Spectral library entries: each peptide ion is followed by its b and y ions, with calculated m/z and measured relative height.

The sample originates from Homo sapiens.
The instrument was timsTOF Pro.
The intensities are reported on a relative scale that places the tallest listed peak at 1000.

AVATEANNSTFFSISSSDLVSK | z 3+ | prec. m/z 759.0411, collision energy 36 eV
234.14/603 = y2
333.21/766 = y3
543.28/1000 = b6
561.32/546 = y5
648.36/979 = y6
657.32/794 = b7
735.39/865 = y7
771.36/156 = b8
809.90/702 = y15(2+)
822.42/638 = y8
858.40/340 = b9
935.50/511 = y9
1017.49/780 = y19(2+)
1022.54/220 = y10
1106.51/908 = b11
1169.60/64 = y11

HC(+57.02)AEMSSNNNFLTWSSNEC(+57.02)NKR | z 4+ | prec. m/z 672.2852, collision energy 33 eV
454.21/910 = y7(2+)
498.18/978 = b4
516.19/955 = b9(2+)
573.21/722 = b10(2+)
577.29/481 = y4
590.76/827 = y9(2+)
629.22/819 = b5
641.29/834 = y10(2+)
697.83/797 = y11(2+)
706.33/376 = y5
716.25/1000 = b6
771.36/338 = y12(2+)
803.28/797 = b7
820.37/978 = y6
890.36/346 = b15(2+)
907.41/150 = y7
917.32/444 = b8
985.94/504 = y16(2+)
994.44/353 = y8
1031.37/496 = b9
1145.41/361 = b10
1180.52/722 = y9
1281.56/286 = y10

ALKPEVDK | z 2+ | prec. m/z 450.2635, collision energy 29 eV
262.14/82 = y2
313.22/114 = b3
361.21/168 = y3
490.25/144 = y4
539.32/116 = b5
587.30/1000 = y5
638.39/96 = b6
715.40/530 = y6
828.48/48 = y7

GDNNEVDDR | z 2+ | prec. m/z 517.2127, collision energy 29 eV
290.15/643 = y2
405.17/401 = y3
504.24/1000 = y4
633.28/500 = y5
747.33/489 = y6
861.37/566 = y7

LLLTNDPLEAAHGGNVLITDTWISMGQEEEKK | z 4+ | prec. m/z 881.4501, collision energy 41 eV
275.21/784 = y2
340.26/593 = b3
404.25/790 = y3
424.21/278 = y7(2+)
441.31/624 = b4
533.25/1000 = y9(2+)
662.34/580 = y5
670.38/148 = b6
790.39/228 = y6
808.43/537 = b16(2+)
841.39/475 = y14(2+)
847.42/858 = y7
864.97/333 = b17(2+)
978.46/228 = y8
1004.01/414 = y17(2+)
1009.56/432 = b9
1065.49/401 = y9
1178.57/537 = y10
1257.62/729 = y23(2+)
1364.65/395 = y11
1615.84/444 = b16

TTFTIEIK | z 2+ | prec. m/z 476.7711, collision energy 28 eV
260.20/525 = y2
350.17/636 = b3
389.24/284 = y3
502.32/1000 = y4
603.37/475 = y5
750.44/556 = y6
851.49/340 = y7

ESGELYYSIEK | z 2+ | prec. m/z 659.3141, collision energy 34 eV
389.24/1000 = y3
476.27/643 = y4
639.33/816 = y5
802.40/918 = y6
915.48/867 = y7
1101.55/653 = y9
1171.52/969 = b10

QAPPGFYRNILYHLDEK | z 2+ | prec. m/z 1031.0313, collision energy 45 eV
504.27/449 = y4
917.46/119 = b8
917.47/750 = y7
1030.56/301 = y8
1031.51/1000 = b9
1144.59/261 = b10
1257.67/483 = b11

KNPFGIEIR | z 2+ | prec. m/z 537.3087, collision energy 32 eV
243.15/119 = b2
288.20/245 = y2
340.20/122 = b3
417.25/141 = y3
487.27/127 = b4
530.33/76 = y4
544.29/63 = b5
587.35/192 = y5
657.37/63 = b6
734.42/275 = y6
786.41/107 = b7
831.47/1000 = y7
899.50/113 = b8
945.52/194 = y8

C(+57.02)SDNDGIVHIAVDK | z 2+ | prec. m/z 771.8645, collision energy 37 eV
432.25/1000 = y4
592.17/630 = b5
682.39/910 = y6
861.34/470 = b8
951.56/770 = y9
1295.66/490 = y12

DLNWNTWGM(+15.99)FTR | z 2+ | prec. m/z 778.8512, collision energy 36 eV
276.17/307 = y2
343.16/1000 = b3
423.24/276 = y3
529.24/407 = b4
627.29/839 = y5
643.28/226 = b5
744.33/317 = b6
813.37/387 = y6
914.42/256 = y7
1028.46/377 = y8
1214.54/276 = y9